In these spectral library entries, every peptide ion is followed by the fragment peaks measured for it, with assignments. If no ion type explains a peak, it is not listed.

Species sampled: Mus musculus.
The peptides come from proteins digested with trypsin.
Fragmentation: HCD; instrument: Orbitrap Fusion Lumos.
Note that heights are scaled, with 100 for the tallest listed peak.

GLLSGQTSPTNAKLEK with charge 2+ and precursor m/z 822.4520
129.102 | 42.39 "y1-H2O"
130.086 | 13.51 "y1-NH3"
143.118 | 21.88 "a2"
147.113 | 26.00 "y1"
171.113 | 33.43 "b2"
201.123 | 22.85 "internal-LS"
216.098 | 19.43 "internal-TN"
258.144 | 20.28 "y2-H2O"
276.155 | 15.45 "y2"
284.197 | 30.57 "b3"
371.228 | 18.70 "b4"
389.238 | 19.99 "y3"
512.281 | 17.50 "internal-PTNAK"
517.334 | 21.35 "y4"
680.859 | 22.38 "y13 2+"
737.396 | 18.75 "y14 2+"
900.514 | 100.00 "y8"
987.549 | 69.68 "y9"
1088.593 | 74.24 "y10"
1216.652 | 16.09 "y11"
1273.673 | 50.86 "y12"
1360.708 | 55.41 "y13"
Confidence: 99%